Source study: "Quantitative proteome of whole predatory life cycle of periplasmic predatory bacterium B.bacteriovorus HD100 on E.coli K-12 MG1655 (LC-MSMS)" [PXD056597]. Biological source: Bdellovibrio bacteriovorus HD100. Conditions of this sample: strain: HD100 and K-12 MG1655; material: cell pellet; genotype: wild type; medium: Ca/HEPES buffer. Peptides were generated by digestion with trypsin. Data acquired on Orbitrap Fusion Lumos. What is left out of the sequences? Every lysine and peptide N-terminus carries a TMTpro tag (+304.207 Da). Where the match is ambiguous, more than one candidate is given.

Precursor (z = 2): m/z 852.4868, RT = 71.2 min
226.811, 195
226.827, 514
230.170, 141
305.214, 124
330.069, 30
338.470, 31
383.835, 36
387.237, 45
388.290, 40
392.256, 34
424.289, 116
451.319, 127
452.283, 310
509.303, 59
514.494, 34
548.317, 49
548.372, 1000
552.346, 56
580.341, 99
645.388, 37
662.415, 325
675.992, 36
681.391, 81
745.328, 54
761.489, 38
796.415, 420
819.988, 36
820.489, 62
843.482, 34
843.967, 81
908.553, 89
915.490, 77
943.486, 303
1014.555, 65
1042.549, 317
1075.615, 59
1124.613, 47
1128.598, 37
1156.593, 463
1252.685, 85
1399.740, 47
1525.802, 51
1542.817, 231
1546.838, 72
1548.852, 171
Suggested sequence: FGATDFVNPK - 99%
PTMs: only the fixed ones | Molecular formula: C67[13C]14H124N14[15N]4O21 | Monoisotopic mass: 1702.9540 Da | Cleavages seen: 9 of 9 | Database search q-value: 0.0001 | Protein: S-(hydroxymethyl)glutathione dehydrogenase (adhC, Q6MPF7) | Species: Bdellovibrio bacteriovorus | Observed mass: 1702.959 Da
Explained peaks:
226.811, 195 (none)
226.827, 514 (none)
230.170, 141 (none)
305.214, 124 (tag ion)
330.069, 30 (none)
338.470, 31 (none)
383.835, 36 (none)
387.237, 45 (none)
388.290, 40 (none)
392.256, 34 (none)
424.289, 116 (a1)
451.319, 127 (y1)
452.283, 310 (b1)
509.303, 59 (b2)
514.494, 34 (none)
548.317, 49 (none)
548.372, 1000 (y2)
552.346, 56 (a3)
580.341, 99 (b3)
645.388, 37 (y3-NH3)
662.415, 325 (y3)
675.992, 36 (none)
681.391, 81 (b4)
745.328, 54 (none)
761.489, 38 (y4)
796.415, 420 (b5)
819.988, 36 (none)
820.489, 62 (none)
843.482, 34 (prec-H2O++)
843.967, 81 (prec-NH3++)
908.553, 89 (y5)
915.490, 77 (a6)
943.486, 303 (b6)
1014.555, 65 (a7)
1042.549, 317 (b7)
1075.615, 59 (none)
1124.613, 47 (y7)
1128.598, 37 (a8)
1156.593, 463 (b8)
1252.685, 85 (y9)
1399.740, 47 (none)
1525.802, 51 (none)
1542.817, 231 (none)
1546.838, 72 (none)
1548.852, 171 (none)